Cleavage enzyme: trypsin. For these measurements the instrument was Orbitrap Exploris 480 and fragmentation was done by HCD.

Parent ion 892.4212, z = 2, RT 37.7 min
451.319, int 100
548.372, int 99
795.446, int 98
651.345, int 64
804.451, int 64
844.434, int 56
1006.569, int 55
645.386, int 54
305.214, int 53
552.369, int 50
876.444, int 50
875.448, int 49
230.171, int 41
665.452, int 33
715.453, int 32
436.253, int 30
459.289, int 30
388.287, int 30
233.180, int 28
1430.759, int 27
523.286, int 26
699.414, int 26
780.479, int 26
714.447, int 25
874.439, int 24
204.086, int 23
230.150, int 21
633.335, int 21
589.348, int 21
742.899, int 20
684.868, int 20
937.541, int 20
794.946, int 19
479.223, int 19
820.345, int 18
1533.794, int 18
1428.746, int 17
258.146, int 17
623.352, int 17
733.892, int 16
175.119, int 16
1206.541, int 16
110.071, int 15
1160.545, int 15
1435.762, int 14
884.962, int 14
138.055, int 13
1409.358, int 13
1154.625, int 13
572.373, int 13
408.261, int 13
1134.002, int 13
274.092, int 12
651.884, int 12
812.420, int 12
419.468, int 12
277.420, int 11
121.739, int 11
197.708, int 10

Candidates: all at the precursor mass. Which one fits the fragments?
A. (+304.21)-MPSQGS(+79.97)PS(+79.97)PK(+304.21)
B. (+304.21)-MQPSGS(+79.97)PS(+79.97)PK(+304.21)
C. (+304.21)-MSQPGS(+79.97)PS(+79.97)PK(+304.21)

C: (+304.21)-MSQPGS(+79.97)PS(+79.97)PK(+304.21). How many b and y ions does each candidate match? 4 for A, 4 for B and 6 for C.

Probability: 99%
Assignments:
305.214,whole tag
408.261,a1
436.253,b1
451.319,y1
523.286,b2
548.372,y2
623.352,a3
633.335,b3-H2O
651.345,b3
714.447,y4-H3PO4
812.420,y4
874.439,b6-H3PO4